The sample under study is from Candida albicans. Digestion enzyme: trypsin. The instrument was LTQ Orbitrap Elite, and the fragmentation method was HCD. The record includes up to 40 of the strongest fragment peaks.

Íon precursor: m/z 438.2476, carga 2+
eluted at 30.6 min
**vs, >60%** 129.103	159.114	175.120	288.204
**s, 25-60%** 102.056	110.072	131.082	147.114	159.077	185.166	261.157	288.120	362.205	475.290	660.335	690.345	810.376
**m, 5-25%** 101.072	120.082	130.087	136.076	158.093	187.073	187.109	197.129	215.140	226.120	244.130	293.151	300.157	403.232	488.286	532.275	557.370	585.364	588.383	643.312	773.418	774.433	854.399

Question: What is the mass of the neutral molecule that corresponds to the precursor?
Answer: The neutral mass is 874.481 Da, from (m/z − 1.00728) × 2.

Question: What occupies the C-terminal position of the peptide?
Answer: Lysine, written K.

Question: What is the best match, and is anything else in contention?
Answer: TGEILTNK
Reliability: firm
Other contenders: none in contention

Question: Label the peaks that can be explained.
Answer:
102.056: imm(E)
129.103: y1-H2O
130.087: y1-NH3
131.082: a2
147.114: y1
159.077: b2
244.130: y2-NH3
261.157: y2
288.120: b3
300.157: GEI internal
362.205: y3
475.290: y4
774.433: y7

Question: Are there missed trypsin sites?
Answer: Zero missed sites.

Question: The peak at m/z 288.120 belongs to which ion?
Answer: That peak, m/z 288.120, is b3: the first 3 residues (TGE), charge 1+.